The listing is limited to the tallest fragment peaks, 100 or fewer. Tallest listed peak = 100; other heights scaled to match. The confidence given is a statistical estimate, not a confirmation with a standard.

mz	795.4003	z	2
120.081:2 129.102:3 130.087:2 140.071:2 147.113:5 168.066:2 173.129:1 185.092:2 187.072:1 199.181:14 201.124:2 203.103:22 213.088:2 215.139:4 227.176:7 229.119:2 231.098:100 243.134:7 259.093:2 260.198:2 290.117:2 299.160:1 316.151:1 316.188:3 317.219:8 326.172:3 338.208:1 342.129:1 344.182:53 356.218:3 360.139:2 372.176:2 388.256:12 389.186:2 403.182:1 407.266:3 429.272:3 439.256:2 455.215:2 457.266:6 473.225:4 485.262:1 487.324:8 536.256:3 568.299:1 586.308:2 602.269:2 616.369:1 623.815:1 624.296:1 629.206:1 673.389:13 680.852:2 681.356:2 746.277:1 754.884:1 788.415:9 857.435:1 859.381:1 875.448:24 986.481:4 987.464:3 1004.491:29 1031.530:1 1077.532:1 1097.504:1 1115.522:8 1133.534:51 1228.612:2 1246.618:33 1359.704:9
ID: TEIIEESDGEVAGLK
Confidence: 99%
Other possibilities: none
Calculated mass: 1588.7832 Da
Intensity explained: 91%
Backbone bonds with an ion: 13 of 14
From protein: Peptide chain release factor 2 (prfB, A0A6L9JKN2)
Protein's organism: Photorhabdus laumondii
Precursor neutral mass: 1588.786 Da
Fragment annotation: 129.10: y1-H2O | 130.09: y1-NH3 | 147.11: y1 | 187.07: internal GE | 199.18: internal II-CO | 201.12: internal EV-CO | 203.10: a2 | 213.09: b2-H2O | 215.14: internal EI-CO | 227.18: internal II | 229.12: internal EV | 231.10: b2 | 243.13: internal EI | 259.09: internal EE | 260.20: y2 | 316.19: a3 | 317.22: y3 | 326.17: b3-H2O | 338.21: internal EII-H2O | 344.18: b3 | 356.22: internal EII | 372.18: internal IEE | 388.26: y4 | 429.27: a4 | 439.26: b4-H2O | 457.27: b4 | 485.26: internal EIIE | 487.32: y5 | 568.30: b5-H2O | 586.31: b5 | 616.37: y6 | 623.82: y12²⁺ | 673.39: y7 | 788.42: y8 | 857.44: y9-H2O | 875.45: y9 | 986.48: y10-H2O | 987.46: y10-NH3 | 1004.49: y10 | 1115.52: y11-H2O | 1133.53: y11 | 1228.61: y12-H2O | 1246.62: y12 | 1359.70: y13

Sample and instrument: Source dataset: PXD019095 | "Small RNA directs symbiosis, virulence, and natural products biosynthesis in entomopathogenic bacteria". Sampled organism(s): Photorhabdus laumondii. Protease used: trypsin. Instrument = Q Exactive.